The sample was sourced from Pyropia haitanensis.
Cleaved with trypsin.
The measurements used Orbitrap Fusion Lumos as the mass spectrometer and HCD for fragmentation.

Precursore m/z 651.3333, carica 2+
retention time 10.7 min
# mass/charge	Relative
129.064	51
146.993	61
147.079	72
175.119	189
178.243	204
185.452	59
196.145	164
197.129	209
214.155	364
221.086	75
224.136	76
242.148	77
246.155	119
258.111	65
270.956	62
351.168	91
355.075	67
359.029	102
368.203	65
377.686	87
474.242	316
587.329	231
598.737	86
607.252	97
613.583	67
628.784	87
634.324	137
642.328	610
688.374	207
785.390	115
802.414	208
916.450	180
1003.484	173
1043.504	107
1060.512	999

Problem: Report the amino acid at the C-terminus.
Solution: Arginine, written R.

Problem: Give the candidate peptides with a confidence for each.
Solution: QLGSNNTLNNAR, probability 99%

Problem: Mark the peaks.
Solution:
- 175.119: y1
- 214.155: a2
- 224.136: b2-H2O
- 242.148: b2
- 246.155: y2
- 474.242: y4
- 587.329: y5
- 642.328: prec-H2O 2+
- 688.374: y6
- 785.390: y7-NH3
- 802.414: y7
- 916.450: y8
- 1003.484: y9
- 1060.512: y10

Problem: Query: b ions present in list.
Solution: b2.

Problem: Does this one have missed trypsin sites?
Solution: Count: 0.

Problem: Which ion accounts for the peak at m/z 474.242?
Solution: The signal at m/z 474.242 is annotated y4: the last 4 residues (NNAR), charge 1+.

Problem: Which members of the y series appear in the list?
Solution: y1, y2, y4, y5, y6, y7, y8, y9 and y10.